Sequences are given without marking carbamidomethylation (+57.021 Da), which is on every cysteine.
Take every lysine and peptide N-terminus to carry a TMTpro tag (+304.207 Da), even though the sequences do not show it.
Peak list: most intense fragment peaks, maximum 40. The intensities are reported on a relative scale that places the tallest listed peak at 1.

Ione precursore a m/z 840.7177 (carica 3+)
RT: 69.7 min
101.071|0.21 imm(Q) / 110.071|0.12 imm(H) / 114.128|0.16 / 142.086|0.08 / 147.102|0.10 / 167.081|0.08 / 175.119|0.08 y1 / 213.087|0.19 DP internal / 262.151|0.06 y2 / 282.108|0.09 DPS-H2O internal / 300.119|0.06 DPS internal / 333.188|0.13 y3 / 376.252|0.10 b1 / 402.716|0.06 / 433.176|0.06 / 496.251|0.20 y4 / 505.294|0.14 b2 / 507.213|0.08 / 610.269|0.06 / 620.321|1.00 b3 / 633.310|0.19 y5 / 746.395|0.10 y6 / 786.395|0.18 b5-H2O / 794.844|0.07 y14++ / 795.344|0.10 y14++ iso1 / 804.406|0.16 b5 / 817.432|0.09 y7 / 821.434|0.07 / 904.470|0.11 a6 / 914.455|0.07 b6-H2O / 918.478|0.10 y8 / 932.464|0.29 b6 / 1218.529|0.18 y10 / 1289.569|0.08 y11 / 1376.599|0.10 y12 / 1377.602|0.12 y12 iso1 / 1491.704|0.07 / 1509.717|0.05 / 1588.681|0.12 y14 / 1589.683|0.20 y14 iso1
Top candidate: AEDPSQPDSAGY[+79.9663]TALHYASR - almost certain, 99%
Modifications: phosphorylation on Y12; Formula: C99[13C]7H160N27[15N]2O40P; Monoisotopic mass: 2519.1291 Da; Explained intensity: 84%; Bond coverage: 16 of 19; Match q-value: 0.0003; Protein match: Ankyrin repeat domain-containing protein 39 (ANKRD39, Q53RE8); Protein's organism: Homo sapiens; Precursor neutral mass: 2519.131 Da; Order not shown by the fragments: P4-S5, P7-D8, G11-Y12

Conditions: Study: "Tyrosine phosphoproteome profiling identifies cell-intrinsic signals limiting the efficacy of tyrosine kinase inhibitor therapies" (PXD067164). Derived from Homo sapiens. The peptides result from digestion with trypsin. Tandem mass spectra were obtained on Orbitrap Exploris 480 by means of HCD fragmentation.